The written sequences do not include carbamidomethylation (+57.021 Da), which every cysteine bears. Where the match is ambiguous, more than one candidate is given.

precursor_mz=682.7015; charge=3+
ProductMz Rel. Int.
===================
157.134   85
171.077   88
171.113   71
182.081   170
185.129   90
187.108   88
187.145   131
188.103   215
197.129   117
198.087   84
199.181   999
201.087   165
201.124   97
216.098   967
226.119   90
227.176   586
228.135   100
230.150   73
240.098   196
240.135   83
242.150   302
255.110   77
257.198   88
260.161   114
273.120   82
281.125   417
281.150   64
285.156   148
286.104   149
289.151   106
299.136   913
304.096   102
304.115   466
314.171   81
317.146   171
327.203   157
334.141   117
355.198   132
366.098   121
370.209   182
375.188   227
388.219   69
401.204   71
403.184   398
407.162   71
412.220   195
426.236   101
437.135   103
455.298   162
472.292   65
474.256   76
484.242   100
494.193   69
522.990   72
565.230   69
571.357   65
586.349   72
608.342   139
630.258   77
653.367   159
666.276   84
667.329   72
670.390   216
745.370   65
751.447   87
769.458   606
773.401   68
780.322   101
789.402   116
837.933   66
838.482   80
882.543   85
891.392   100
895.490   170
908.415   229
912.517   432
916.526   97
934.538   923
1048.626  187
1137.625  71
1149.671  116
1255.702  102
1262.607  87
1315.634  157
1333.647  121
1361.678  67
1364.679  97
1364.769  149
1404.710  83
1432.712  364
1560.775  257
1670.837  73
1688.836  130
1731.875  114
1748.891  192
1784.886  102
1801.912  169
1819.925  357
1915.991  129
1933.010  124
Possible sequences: {"ILASM(+31.99)DKTNKPEKAVQQL": "35%", "none of these": "65%"}
Peak annotations:
* 260.161 = y(2)
* 388.219 = y(3)
* 912.517 = y(8)
* 1255.702 = y(11)
* 1748.891 = y(15)
* 1819.925 = y(16)
* 1933.010 = y(17)
* 227.176 = b(2)
* 242.150 = y(2)-H2O
* 370.209 = y(3)-H2O
* 895.490 = y(8)-NH3
* 1137.625 = y(10)-NH3
* 1731.875 = y(15)-NH3
* 1801.912 = y(16)-H2O
* 1915.991 = y(17)-NH3
* 199.181 = a(2)
* 355.198 = internal KPE
* 366.098 = internal SM(+31.99)D
* 407.162 = internal M(+31.99)DK
* 426.236 = internal PEKA
* 437.135 = internal ASM(+31.99)D
* 472.292 = internal KTNK
* 494.193 = internal SM(+31.99)DK
* 653.367 = internal PEKAVQ

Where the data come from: This one is from Caenorhabditis elegans. The sample: strain: syp-4::ha(ie29); gfp::cosa-1(meIs8); genotype: HA-tagged SYP-4, GFP-tagged COSA-1; material: meiotic nuclei from germline; time: young adult (48 hours after L1); medium: peptone-enriched nematode growth medium with E. coli OP50; treatment: bait: anti-HA antibody (SYP-4::HA); extract: anti-HA immunoprecipitation, in-gel digestion. Digested with chymotrypsin.